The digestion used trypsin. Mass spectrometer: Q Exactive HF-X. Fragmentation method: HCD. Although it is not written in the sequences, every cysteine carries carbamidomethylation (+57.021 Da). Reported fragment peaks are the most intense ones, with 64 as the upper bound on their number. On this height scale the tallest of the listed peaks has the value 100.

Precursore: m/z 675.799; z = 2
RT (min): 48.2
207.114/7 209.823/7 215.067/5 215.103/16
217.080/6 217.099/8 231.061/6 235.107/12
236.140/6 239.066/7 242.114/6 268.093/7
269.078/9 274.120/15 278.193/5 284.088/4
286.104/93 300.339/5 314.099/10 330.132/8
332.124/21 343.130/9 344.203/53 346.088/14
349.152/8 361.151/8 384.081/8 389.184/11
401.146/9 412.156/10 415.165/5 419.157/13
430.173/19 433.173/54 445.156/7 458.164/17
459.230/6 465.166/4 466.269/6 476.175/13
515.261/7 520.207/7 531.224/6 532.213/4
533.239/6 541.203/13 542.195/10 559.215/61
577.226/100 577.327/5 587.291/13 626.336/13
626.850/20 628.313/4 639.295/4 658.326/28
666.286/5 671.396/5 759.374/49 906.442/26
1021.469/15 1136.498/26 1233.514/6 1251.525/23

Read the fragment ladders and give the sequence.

At charge 2+, a precursor m/z of 675.799 gives a neutral mass of 1349.583 Da.

Start at 19.018 (water plus a proton) and follow the y series from the C-terminus:
y(n) 344.203: +325.185 = a gap that this step does not resolve
y(n) 459.230: +115.027 = D
y(n) 587.291: +128.061 = Q
y(n) 658.326: +71.035 = A
y(n) 759.374: +101.048 = T
y(n) 906.442: +147.068 = F
y(n) 1021.469: +115.027 = D
y(n) 1136.498: +115.029 = D
y(n) 1251.525: +115.027 = D
The gap from the last y ion to the whole peptide (MH+) is 99.07, which corresponds to V

b series, N-terminal end first, starting from the mass of a proton (1.007):
b2 215.103: +214.096 = tentatively D + V, order unknown
b3 330.132: +115.029 = D
b4 445.156: +115.024 = D

Reading, N- to C-terminus: VDDDFTAQD[325.185] (unresolved stretches are given as masses).

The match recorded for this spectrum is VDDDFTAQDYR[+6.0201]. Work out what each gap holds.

325.185 = YR[+6.0201] (calculated 325.185)
Whole peptide: calculated 1349.583 Da, measured 1349.583.

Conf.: confident, 99%
Fragment ions: 344.203 = y2 +YR[+6.0201]; 459.230 = y3 +D; 587.291 = y4 +Q; 658.326 = y5 +A; 759.374 = y6 +T; 906.442 = y7 +F; 1021.469 = y8 +D; 1136.498 = y9 +D; 1251.525 = y10 +D; 215.103 = b2 +VD; 330.132 = b3 +D; 445.156 = b4 +D; 1233.514 = y10-H2O; 346.088 = int DDD